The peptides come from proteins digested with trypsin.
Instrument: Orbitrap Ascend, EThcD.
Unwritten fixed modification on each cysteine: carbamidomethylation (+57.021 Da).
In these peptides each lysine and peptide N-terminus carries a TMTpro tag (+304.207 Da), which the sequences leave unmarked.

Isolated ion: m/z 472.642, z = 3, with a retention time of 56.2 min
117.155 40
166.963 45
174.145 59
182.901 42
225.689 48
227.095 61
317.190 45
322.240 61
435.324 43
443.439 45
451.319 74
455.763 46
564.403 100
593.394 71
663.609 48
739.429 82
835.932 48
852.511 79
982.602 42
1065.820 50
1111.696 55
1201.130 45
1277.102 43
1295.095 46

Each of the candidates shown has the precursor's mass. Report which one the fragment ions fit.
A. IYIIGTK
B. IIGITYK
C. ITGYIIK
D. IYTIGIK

Select C (ITGYIIK).

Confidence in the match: strong
Fragment matches: 435.324: c1, 451.319: y1, 564.403: y2, 593.394: c3, 739.429: b4, 852.511: b5, 982.602: z6